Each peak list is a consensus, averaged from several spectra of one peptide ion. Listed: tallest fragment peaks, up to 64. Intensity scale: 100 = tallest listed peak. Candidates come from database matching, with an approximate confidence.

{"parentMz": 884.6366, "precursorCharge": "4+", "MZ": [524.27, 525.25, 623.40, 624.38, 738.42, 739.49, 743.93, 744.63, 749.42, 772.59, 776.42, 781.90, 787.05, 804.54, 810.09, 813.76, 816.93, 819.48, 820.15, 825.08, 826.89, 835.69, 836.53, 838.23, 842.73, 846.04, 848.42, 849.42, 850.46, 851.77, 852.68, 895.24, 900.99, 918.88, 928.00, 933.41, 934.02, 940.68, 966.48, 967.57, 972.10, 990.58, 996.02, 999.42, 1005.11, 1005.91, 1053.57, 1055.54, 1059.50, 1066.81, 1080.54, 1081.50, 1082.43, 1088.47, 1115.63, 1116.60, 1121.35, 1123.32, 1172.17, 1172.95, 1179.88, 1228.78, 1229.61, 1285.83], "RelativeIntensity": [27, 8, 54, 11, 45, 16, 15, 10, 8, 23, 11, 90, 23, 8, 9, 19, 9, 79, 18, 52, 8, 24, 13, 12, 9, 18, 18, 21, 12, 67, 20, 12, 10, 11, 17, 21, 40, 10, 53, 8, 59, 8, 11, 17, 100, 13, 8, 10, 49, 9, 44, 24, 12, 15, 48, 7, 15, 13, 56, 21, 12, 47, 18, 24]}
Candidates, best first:
- SDEEDNES[Phospho]VKHENHVNDGNLLNVEDVYSVR [60%]
- S[Phospho]DEEDNESVKHENHVNDGNLLNVEDVYSVR [35%]
Annotation (top candidate):
* 524.27 = y4
* 525.25 = y4 13C
* 623.40 = y5
* 624.38 = y5 13C
* 738.42 = y6
* 739.49 = y6 13C
* 781.90 = b20+++
* 816.93 = b14-H3PO4++
* 819.48 = b21+++ or b7
* 849.42 = y7-H2O
* 966.48 = y8
* 967.57 = y8 13C
* 972.10 = y17++ or b25+++
* 1005.11 = b26+++
* 1059.50 = b27+++
* 1080.54 = y9
* 1081.50 = y9 13C
* 1115.63 = b19++
* 1172.17 = b20++
* 1228.78 = b21++
* 1285.83 = b22++

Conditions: The origin of the sample is Plasmodium falciparum. Fragmentation by CID. Fragment tolerance: 0.5 m/z.